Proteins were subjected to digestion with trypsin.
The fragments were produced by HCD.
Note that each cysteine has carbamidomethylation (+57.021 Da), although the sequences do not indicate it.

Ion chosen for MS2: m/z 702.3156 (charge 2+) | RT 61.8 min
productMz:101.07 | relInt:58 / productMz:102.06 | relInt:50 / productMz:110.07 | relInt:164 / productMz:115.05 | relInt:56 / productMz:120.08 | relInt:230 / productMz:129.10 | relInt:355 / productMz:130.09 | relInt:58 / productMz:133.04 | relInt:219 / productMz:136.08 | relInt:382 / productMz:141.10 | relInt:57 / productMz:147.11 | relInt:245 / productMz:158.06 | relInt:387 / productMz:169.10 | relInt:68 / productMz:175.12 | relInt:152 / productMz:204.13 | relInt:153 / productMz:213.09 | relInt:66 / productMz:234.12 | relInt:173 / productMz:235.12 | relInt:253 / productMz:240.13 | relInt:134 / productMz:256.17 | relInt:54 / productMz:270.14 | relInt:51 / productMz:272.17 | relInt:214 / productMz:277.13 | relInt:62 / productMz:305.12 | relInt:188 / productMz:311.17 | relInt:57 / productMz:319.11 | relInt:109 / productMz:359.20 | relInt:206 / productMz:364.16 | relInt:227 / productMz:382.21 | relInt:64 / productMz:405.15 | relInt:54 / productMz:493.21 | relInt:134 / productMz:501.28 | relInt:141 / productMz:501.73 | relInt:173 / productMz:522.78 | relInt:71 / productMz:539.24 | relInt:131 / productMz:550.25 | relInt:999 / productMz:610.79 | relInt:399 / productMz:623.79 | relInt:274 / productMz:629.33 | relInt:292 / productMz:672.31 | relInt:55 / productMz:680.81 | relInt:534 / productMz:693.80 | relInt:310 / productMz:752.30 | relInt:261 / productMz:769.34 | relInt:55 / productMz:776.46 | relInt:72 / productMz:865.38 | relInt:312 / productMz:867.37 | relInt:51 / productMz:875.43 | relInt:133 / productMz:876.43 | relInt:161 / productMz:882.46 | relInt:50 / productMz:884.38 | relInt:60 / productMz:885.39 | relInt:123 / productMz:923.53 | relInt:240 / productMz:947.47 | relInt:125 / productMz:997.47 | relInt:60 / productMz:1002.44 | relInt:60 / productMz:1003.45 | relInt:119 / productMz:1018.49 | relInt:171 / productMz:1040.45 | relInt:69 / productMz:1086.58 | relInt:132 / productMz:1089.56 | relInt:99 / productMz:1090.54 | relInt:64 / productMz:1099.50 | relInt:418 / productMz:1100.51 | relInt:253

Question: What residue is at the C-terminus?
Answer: K, that is, lysine.

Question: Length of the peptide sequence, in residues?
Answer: Number of residues: 11.

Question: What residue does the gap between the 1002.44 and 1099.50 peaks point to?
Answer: Between the peaks lies a gap of 97.06, matching proline (P), for which the residue mass is 97.05.

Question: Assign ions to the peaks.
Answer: y1 +K = 147.11, y2 +G = 204.13, y3 +C = 364.16, y4 +E = 493.21, y6 +CV = 752.30, y7 +I = 865.38, y8 +H = 1002.44, y8(2+) = 501.73, y9 +P = 1099.50, y9(2+) = 550.25, y10(2+) +F = 623.79, b1 +[+43.0058]-N = 158.06, b2 +F = 305.12, b4 +PH = 539.24, y1-H2O = 129.10, y1-NH3 = 130.09, a2 = 277.13, p-NH3(2+) = 693.80, PH internal = 235.12, imm E = 102.06, imm H = 110.07, imm F = 120.08, imm C(cam) = 133.04

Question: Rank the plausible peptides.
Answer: [+43.0058]-NFPHICVECGK (confident, 99%)

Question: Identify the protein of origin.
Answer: Zinc finger Y-chromosomal protein (ZFY, P08048), residues 541 to 551; it is shared, with other genes numbering 1.

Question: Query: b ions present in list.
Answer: b1, b2 and b4.

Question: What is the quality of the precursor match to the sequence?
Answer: Calc. m/z 702.3134, error +3.2 ppm.

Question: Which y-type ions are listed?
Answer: y1, y2, y3, y4, y6, y7, y8, y9 and y10.